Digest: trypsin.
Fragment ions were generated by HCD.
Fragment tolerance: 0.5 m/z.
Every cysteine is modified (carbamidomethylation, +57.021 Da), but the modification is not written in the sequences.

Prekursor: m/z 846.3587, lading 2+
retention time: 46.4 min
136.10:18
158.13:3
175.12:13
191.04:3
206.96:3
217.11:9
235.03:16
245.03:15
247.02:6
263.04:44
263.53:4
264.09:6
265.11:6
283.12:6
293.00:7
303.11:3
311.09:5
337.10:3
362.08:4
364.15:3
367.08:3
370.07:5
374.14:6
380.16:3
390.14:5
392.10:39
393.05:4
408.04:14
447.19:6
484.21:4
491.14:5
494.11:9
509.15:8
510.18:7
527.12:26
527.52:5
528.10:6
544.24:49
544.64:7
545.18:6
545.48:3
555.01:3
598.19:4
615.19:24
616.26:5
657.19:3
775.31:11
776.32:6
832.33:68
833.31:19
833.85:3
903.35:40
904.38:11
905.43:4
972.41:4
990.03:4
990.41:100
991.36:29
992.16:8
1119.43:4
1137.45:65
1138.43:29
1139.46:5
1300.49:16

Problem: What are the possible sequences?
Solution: FDEYFSAGCAPGSQR
Posterior probability: 99%

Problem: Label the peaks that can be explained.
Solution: Imm-Y (136.10), y1-17 (158.13), y1 (175.12), a2 (235.03), b2-18 (245.03), b2 (263.04), y2 (303.11), a3 (364.15), b3-18 (374.14), y3 (390.14), b3 (392.10), b3 iso1 (393.05), y4 (447.19), a4 (527.12), y5 (544.24), y6-17 (598.19), y6 (615.19), y6 iso1 (616.26), y7 (775.31), y7 iso1 (776.32), y8 (832.33), y8 iso1 (833.31), y9 (903.35), y9 iso1 (904.38), y10-18 (972.41), y10 (990.41), y10 iso1 (991.36), y11-18 (1119.43), y11 (1137.45), y11 iso1 (1138.43), y12 (1300.49)

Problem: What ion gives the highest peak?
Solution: m/z 990.41 is due to y10, that is, the last 10 residues (SAGCAPGSQR), charge 1+.

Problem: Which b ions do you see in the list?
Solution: b2 and b3.

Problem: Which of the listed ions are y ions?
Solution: y1, y2, y3, y4, y5, y6, y7, y8, y9, y10, y11 and y12.

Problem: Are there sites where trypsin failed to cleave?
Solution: None.